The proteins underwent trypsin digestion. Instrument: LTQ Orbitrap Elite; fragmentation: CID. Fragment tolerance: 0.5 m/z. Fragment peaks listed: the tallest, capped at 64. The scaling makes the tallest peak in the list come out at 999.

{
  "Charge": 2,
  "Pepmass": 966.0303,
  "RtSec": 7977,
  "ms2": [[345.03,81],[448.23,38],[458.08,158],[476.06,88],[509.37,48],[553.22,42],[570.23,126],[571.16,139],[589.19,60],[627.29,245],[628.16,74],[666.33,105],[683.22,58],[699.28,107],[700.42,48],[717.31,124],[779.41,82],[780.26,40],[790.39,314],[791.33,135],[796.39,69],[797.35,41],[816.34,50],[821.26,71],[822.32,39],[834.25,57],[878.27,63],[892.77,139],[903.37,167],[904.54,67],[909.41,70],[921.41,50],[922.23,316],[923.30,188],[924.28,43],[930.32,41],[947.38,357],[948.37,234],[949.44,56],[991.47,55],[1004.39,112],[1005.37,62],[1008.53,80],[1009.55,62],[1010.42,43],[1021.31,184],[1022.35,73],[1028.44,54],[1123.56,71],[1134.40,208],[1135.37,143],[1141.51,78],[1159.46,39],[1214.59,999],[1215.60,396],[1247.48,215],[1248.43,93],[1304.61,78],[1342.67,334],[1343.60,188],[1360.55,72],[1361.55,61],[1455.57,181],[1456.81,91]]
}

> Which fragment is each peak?
570.23: y(5); 627.29: y(6); 790.39: y(7); 903.37: y(8); 1004.39: y(9); 1214.59: y(11); 1342.67: y(12); 922.23: y(17)++; 476.06: b(5); 589.19: b(6); 717.31: b(7); 1028.44: b(10); 1141.51: b(11); 1304.61: b(12); 553.22: y(5)-NH3; 345.03: b(4)-H2O; 458.08: b(5)-H2O; 571.16: b(6)-H2O; 699.28: b(7)-H2O; 796.39: b(8)-H2O; 909.41: b(9)-H2O; 1123.56: b(11)-H2O; 448.23: a(5); 628.16: y(6) isotope; 700.42: b(7)-H2O isotope; 791.33: y(7) isotope; 904.54: y(8) isotope; 1005.37: y(9) isotope; 1215.60: y(11) isotope

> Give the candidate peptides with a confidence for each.
SMSGIIQPLTIYGPQGIR (prob. 0.99)

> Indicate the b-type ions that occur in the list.
b5, b6, b7, b10, b11 and b12.

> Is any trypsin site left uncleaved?
No.